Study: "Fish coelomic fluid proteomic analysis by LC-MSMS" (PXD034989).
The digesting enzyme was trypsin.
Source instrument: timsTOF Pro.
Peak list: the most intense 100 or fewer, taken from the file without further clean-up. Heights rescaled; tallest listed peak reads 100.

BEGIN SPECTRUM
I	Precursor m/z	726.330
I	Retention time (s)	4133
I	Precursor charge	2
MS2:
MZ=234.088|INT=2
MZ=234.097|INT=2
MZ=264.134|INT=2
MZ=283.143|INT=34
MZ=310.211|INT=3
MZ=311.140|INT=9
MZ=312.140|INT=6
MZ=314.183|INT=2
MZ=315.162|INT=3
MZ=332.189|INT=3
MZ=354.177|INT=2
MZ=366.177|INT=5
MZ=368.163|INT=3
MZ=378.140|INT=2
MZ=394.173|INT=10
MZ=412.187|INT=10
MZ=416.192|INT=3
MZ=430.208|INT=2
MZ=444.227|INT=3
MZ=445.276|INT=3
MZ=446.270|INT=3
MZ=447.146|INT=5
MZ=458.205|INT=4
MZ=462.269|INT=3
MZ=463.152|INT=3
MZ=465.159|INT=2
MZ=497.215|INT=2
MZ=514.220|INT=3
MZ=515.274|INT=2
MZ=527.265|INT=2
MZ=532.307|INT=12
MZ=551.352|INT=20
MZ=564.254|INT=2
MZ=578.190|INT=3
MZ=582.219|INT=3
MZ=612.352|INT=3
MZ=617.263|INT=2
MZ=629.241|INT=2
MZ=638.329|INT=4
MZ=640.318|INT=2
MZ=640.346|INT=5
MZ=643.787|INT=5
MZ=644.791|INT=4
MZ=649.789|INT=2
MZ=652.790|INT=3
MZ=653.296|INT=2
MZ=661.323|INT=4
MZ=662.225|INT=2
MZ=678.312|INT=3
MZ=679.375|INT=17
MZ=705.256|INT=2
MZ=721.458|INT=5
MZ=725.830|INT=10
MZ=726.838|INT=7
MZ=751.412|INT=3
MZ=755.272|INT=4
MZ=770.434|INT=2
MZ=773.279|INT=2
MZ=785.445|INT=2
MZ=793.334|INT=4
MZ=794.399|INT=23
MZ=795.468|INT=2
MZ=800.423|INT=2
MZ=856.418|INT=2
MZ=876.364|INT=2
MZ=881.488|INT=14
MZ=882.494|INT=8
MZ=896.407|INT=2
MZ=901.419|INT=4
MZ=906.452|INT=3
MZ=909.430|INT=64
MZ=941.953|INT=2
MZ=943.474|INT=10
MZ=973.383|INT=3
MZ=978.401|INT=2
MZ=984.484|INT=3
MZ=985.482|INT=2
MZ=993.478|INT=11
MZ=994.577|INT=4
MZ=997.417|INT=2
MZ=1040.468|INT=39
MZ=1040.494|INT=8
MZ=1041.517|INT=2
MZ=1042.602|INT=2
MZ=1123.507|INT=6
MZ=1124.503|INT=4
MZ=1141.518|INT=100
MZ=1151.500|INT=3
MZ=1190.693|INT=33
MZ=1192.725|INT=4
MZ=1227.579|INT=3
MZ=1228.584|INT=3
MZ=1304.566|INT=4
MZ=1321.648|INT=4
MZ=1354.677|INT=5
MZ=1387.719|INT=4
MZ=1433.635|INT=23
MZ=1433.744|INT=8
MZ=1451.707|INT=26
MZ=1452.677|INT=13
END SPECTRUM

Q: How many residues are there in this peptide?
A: Residues: 12.

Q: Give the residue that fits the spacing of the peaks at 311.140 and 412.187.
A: Between the peaks lies a gap of 101.047, matching threonine (T), for which the residue mass is 101.048.

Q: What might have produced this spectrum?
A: FYTMDDFSLNAK
Estimated confidence: 0.99

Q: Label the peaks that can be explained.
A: 283.143 a2, 311.140 b2, 314.183 y3-H2O, 315.162 y3-NH3, 332.189 y3, 394.173 b3-H2O, 412.187 b3, 445.276 y4, 463.152 TMDD internal, 465.159 DDFS internal, 515.274 y5-NH3, 532.307 y5, 643.787 y11-H2O++, 652.790 y11++, 653.296 y11++ 13C, 679.375 y6, 755.272 b6-H2O, 773.279 b6, 794.399 y7, 909.430 y8, 1040.468 y9, 1123.507 y10-H2O, 1124.503 y10-H2O 13C, 1141.518 y10, 1304.566 y11
Probable co-eluting peptide: C(+57.02)TPVIC(+57.02)GLPPIPK/2 at m/z 726.39, with 458.205 b4, 551.352 y5, 721.458 y7, 881.488 y8, 901.419 b8, 994.577 y9, 1190.693 y11